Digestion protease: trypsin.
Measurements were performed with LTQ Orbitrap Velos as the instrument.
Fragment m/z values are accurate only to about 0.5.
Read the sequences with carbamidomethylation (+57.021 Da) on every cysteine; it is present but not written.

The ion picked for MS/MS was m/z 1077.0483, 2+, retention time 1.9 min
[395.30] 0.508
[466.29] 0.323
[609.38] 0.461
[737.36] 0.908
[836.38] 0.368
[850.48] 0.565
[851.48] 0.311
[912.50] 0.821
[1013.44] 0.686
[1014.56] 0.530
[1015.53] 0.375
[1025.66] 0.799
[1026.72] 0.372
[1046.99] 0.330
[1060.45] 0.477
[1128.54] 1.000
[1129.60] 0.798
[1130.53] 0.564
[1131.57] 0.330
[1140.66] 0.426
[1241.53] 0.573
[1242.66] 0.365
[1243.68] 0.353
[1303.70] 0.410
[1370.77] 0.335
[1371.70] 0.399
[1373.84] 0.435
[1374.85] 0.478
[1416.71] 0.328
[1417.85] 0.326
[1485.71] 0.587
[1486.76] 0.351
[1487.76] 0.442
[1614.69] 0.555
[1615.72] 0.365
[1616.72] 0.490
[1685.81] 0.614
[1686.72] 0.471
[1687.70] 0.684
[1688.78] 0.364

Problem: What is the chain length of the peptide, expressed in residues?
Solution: It contains 19 residues.

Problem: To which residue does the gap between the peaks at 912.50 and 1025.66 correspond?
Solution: Between the peaks lies a gap of 113.16, matching leucine or isoleucine (L/I), for which the residue mass is 113.08.

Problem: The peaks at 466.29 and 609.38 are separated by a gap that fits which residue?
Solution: A gap of 143.09 fits glutamate (E) with methylation, residue mass 143.06.

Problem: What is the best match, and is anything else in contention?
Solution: LGLALAEDEIDYLQE[+14.0157]AFTK
Confidence: 0.90

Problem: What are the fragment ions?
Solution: 395.30: y3, 466.29: y4, 609.38: y5, 737.36: y6, 850.48: y7, 851.48: y7 13C, 912.50: b9, 1013.44: y8, 1014.56: y8 13C, 1025.66: b10, 1026.72: b10 13C, 1128.54: y9, 1129.60: y9 13C, 1140.66: b11, 1241.53: y10, 1242.66: y10 13C, 1303.70: b12, 1370.77: y11, 1416.71: b13, 1417.85: b13 13C, 1485.71: y12, 1486.76: y12 13C, 1614.69: y13, 1615.72: y13 13C, 1685.81: y14, 1686.72: y14 13C, 1687.70: b15, 1688.78: b15 13C

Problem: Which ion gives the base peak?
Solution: m/z 1128.54 corresponds to y9, i.e. the last 9 residues (DYLQEAFTK), charge 1+.

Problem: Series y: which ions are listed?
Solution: y3, y4, y5, y6, y7, y8, y9, y10, y11, y12, y13 and y14.

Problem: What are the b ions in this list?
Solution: b9, b10, b11, b12, b13 and b15.